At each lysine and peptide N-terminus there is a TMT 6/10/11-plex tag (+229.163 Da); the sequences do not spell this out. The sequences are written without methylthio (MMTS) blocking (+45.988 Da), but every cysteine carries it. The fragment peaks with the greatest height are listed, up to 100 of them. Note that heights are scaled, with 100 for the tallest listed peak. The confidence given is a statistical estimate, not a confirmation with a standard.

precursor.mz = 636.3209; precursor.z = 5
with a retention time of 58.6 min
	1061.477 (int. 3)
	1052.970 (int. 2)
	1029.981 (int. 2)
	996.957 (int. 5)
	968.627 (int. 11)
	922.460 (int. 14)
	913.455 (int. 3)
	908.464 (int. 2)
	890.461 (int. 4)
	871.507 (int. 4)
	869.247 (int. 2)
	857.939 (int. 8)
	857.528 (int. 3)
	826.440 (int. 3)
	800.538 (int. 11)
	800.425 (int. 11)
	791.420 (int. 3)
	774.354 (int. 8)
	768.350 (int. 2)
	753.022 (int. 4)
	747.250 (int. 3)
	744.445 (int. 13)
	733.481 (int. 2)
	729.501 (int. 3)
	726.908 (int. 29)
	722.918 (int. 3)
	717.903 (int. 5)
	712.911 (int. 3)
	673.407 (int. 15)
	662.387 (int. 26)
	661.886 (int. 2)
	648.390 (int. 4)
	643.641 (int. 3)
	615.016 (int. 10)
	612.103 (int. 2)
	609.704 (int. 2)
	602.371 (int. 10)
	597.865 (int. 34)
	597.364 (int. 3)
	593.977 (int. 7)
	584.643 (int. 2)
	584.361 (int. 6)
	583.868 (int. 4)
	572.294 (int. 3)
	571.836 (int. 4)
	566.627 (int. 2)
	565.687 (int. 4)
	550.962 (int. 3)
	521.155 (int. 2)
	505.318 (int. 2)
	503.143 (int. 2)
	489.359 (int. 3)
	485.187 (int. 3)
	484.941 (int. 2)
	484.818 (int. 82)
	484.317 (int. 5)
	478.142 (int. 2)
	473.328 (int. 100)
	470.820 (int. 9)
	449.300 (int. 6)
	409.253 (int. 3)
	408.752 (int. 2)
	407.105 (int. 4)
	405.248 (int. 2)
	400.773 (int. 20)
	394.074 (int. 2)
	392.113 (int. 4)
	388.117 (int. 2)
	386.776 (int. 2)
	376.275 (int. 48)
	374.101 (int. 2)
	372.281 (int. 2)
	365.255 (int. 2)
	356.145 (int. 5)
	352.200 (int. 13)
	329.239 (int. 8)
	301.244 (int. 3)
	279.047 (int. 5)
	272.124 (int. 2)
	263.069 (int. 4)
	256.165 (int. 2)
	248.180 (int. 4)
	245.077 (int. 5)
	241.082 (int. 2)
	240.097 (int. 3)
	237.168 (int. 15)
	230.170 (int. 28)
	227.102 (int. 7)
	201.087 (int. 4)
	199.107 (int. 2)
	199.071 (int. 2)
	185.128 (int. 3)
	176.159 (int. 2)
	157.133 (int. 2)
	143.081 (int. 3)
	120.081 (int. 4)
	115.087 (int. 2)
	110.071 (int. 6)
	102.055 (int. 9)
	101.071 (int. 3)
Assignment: KAAAPAPEEEM[+15.9949]DECEQALAAEPK - secure
Modified residues: oxidation on M11; Monoisotopic mass: 3176.5648 Da; Bonds covered: 18 of 22; Neutral mass: 3176.568 Da
Assignments: imm Q = 101.071, imm E = 102.055, int. AA-CO = 115.087, int. AA = 143.081, int. AL-CO = 157.133, int. AL = 185.128, int. PE-CO = 199.107, int. AE = 201.087, int. PE = 227.102, tag ion = 230.170, y2^2 = 237.168, int. DE = 245.077, int. ALA = 256.165, int. M[+15.9949]D = 263.069, int. AAE = 272.124, int. EC = 279.047, int. PEE = 356.145, b3^2 = 365.255, int. EM[+15.9949]D-H2O = 374.101, y1 = 376.275, int. EM[+15.9949]D = 392.113, int. DEC = 394.074, b4^2 = 400.773, int. CEQ = 407.105, b5^2 = 449.300, y2 = 473.328, int. CEQA = 478.142, b6^2 = 484.818, int. PEEE = 485.187, int. EEM[+15.9949]D = 521.155, y3-H2O = 584.361, b8^2 = 597.865, y3 = 602.371, b9^2 = 662.387, y4 = 673.407, b10-H2O^2 = 717.903, b10^2 = 726.908, b3 = 729.501, y5 = 744.445, int. PEEEM[+15.9949]D = 747.250, b11-H2O^2 = 791.420, b11^2 = 800.425, b4 = 800.538, y6 = 857.528, b12^2 = 857.939, b13-H2O^2 = 913.455, b13^2 = 922.460, b6 = 968.627, b14^2 = 996.957, b15-NH3^2 = 1052.970, b15^2 = 1061.477

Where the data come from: This one is from Mus musculus. The proteins underwent trypsin digestion. Analysis was carried out on Orbitrap Fusion Lumos.